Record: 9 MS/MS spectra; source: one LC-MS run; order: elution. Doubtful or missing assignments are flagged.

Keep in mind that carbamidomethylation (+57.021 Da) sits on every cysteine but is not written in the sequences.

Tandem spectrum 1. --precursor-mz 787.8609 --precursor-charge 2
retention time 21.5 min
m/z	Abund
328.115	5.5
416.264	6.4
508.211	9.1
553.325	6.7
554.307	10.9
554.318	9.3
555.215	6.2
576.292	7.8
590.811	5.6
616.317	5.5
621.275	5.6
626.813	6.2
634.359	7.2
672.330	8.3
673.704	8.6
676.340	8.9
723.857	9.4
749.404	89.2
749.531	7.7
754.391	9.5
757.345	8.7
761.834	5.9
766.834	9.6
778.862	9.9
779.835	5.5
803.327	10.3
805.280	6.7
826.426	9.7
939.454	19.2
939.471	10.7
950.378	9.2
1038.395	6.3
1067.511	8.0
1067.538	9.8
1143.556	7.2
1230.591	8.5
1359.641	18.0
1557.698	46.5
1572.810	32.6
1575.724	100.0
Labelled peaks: y4 554.31, y6 754.39, y8 939.47, y9 1067.51, y10 1230.59, y11 1359.64, b4 508.21, b8 950.38, b3-NH3 328.12, b7-H2O 803.33, p-H2O²⁺ 778.86
Peptide call: TNEYQNAEAHQ[Deamidated]LR
Est. probability: 0.55
Competing matches: TNEYQN[Deamidated]AEAHQLR (confidence 0.05); another sequence or form (confidence 0.40)

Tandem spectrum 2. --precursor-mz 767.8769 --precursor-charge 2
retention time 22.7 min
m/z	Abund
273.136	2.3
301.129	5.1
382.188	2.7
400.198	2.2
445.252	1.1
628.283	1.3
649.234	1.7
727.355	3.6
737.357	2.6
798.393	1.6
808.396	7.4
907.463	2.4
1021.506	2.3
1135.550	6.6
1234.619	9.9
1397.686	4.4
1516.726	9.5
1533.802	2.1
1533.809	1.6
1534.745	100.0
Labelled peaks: y4 445.25, y6 737.36, y7 808.40, y8 907.46, y9 1021.51, y10 1135.55, y11 1234.62, y12 1397.69, b2 301.13, b3 400.20, b5 628.28, b6 727.36, b7 798.39, b3-H2O 382.19, a2 273.14, p 1534.75
Peptide call: HYVNNVAYQ[Deamidated]NGVR
Est. probability: 0.85
Competing matches: HYVNNVAYQN[Deamidated]GVR (confidence 0.10)
Calculated monoisotopic mass: 1533.7324 Da; Backbone bonds with an ion: 8 of 12; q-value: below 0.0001

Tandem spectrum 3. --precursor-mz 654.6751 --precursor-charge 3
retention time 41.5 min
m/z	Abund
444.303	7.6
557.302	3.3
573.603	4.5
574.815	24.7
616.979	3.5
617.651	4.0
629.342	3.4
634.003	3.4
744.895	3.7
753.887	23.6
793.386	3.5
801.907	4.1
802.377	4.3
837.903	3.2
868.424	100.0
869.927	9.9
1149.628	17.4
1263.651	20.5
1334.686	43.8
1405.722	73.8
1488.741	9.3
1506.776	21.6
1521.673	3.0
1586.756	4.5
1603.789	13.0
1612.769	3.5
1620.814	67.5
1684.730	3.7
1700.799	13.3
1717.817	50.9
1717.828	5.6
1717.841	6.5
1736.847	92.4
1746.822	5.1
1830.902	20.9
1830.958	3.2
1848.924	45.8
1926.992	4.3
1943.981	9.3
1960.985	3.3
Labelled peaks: y3 444.30, y9²⁺ 574.82, y10 1263.65, y11 1334.69, y12 1405.72, y13 1506.78, y13²⁺ 753.89, y14 1620.81, y15²⁺ 868.42, y16 1848.92, y16³⁺ 616.98, b5 557.30, y5-NH3 629.34, y13-H2O 1488.74, y13-H2O²⁺ 744.90, y14-NH3 1603.79, y14-H2O²⁺ 801.91, y15-H2O 1717.83, y16-H2O 1830.90
Peptide call: LLDNTAADQLNFSN[Deamidated]LRR
Est. probability: 0.85
Competing matches: LLDNTAADQ[Deamidated]LNFSNLRR (confidence 0.10)
Calculated monoisotopic mass: 1960.9967 Da; Backbone bonds with an ion: 9 of 16; Protein's organism: Chryseobacterium nematophagum

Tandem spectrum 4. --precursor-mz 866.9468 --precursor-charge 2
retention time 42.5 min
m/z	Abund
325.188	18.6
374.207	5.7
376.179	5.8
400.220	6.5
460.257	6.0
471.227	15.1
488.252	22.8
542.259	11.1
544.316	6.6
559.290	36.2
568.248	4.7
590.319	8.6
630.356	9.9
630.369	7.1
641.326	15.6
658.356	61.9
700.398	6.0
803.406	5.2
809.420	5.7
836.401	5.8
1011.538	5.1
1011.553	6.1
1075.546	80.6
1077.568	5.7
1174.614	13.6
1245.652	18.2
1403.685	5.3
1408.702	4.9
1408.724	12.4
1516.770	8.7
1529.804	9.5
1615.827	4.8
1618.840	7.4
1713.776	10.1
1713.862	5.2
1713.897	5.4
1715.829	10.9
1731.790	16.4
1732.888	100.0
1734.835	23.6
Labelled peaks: y11 1075.55, y12 1174.61, y13 1245.65, y14 1408.72, y16 1618.84, b3 325.19, b4 488.25, b5 559.29, b6 658.36, y8-CH4SO 700.40, y11-CH4SO 1011.55, b4-NH3 471.23, b5-NH3 542.26, b6-NH3 641.33, a4 460.26, p 1732.89, internal PIY 374.21, internal PIYAV 544.32
Peptide call: NPIYAVPN[Deamidated]VGVM[Oxidation]SGIGK
Est. probability: 0.80
Competing matches: another sequence or form (confidence 0.20)

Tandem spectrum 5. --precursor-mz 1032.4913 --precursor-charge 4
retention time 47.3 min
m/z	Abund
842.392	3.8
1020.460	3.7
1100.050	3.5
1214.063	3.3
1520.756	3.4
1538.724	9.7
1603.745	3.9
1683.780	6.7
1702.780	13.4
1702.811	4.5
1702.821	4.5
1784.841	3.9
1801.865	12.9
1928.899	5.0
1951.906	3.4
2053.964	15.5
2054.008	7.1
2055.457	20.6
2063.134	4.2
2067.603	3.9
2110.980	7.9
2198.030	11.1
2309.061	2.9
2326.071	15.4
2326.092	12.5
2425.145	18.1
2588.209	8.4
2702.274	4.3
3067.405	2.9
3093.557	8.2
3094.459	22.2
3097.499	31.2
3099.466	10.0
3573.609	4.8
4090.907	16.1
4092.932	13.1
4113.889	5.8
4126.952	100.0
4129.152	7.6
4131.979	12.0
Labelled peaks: y17 2053.96, y18 2110.98, y19 2198.03, y20 2326.07, y21 2425.15, y22 2588.21, y23 2702.27, b14 1538.72, b17 1928.90, y20-NH3 2309.06, b15-H2O 1683.78, b15-H2O²⁺ 842.39
Peptide call: EGVIRPVGMEQNNNYVQSGTGYYSYYFPTHDIGITR isolated at M+1
Est. probability: 0.35
Competing matches: EGVIRPVGMEQ[Deamidated]NNNYVQSGTGYYSYYFPTHDIGITR (confidence 0.05); another sequence or form (confidence 0.60)

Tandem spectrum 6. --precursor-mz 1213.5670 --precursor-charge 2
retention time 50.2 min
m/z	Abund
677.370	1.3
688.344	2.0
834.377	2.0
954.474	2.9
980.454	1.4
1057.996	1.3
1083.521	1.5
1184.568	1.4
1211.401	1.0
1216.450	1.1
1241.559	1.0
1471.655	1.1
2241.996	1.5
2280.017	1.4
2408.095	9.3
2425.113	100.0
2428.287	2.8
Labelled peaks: y6 677.37, y8 954.47, y9 1083.52, y10 1184.57, b6 688.34, b8 980.45, b10 1241.56, b12 1471.66, b7-NH3 834.38, p 2425.11
Peptide call: LAQNNFYENFTENYCLGISK isolated at M+1
Est. probability: 0.90
Calculated monoisotopic mass: 2424.1056 Da; Backbone bonds with an ion: 6 of 19

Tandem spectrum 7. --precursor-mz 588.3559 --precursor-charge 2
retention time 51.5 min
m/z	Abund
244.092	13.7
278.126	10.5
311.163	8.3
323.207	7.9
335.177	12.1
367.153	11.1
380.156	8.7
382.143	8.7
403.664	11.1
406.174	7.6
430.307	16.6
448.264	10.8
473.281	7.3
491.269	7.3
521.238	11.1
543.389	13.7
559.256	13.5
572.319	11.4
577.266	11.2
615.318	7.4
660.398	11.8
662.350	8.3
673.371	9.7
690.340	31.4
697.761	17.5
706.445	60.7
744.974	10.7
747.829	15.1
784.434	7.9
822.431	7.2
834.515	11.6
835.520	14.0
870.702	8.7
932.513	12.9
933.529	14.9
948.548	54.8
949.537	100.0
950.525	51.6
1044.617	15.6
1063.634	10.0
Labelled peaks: y4 430.31, y5 543.39, y6 706.45, y8 834.52, y9 949.54, y9-NH3 932.51, b6-H2O 615.32, internal N[Deamidated]GA 244.09
Peptide call: LIN[Deamidated]GAYIGILK
Est. probability: 0.98
Calculated monoisotopic mass: 1174.6962 Da; Backbone bonds with an ion: 5 of 10; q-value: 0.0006

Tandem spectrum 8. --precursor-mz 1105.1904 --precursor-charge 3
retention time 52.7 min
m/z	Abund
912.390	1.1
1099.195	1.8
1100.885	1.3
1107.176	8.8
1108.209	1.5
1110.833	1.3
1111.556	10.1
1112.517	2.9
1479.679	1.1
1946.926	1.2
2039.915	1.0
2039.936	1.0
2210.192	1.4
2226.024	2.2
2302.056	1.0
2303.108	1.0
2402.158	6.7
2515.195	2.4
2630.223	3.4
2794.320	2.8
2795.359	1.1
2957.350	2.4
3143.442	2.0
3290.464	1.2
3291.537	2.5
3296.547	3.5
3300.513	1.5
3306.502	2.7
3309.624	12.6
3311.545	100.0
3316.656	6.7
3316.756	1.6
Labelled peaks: y17 1946.93, y22 2402.16, y25 2794.32, y26 2957.35, y27 3143.44, b7 912.39, b18 2039.92, p-H2O³⁺ 1099.20
Peptide call: GLWYYDNPSGTIN[Deamidated]GGTWRPFEPTACSIPR
Est. probability: 0.45
Competing matches: another sequence or form (confidence 0.55)

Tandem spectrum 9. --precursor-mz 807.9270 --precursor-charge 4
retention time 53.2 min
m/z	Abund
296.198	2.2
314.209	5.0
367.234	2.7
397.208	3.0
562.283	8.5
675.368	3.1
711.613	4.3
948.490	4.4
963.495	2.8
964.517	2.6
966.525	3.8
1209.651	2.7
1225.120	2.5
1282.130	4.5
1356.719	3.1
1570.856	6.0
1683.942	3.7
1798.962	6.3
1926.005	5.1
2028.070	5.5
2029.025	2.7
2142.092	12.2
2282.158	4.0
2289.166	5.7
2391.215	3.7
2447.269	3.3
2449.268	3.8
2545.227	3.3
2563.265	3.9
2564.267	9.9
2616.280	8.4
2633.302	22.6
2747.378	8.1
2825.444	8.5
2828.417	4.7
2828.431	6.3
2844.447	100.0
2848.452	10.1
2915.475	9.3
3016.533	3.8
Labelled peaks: y6 562.28, y7 675.37, y9 966.53, y11 1209.65, y12 1356.72, y14 1570.86, y15 1683.94, y16 1798.96, y17²⁺ 964.52, y18 2029.03, y21 2391.22, y23 2563.27, y23²⁺ 1282.13, y25 2747.38, y26 2844.45, y27 2915.48, y28 3016.53, b3 314.21, y23-H2O 2545.23, y24-H2O 2616.28, b3-H2O 296.20, b4-H2O 367.23, internal PLAN[Deamidated] 397.21, y23 13C 2564.27
Peptide call: LVTAPLAN[Deamidated]GTFNTQ[Deamidated]DLTLFKDYKLPSSSGK
Est. probability: 0.40
Competing matches: LVTAPLAN[Deamidated]GTFN[Deamidated]TQDLTLFKDYKLPSSSGK (confidence 0.25); LVTAPLANGTFN[Deamidated]TQ[Deamidated]DLTLFKDYKLPSSSGK (confidence 0.15); LVTAPLAN[Deamidated]GTFNTQDLTLFKDYKLPSSSGK isolated at M+1 (confidence 0.05)

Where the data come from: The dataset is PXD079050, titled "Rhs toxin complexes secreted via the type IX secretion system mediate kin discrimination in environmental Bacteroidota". The sample analysed here came from Chryseobacterium nematophagum. Conditions of this sample: material: culture supernatant (secreted proteins); genotype: wild type; time: overnight culture; extract: TCA precipitation. The peptides result from digestion with trypsin. MS/MS acquired on timsTOF HT.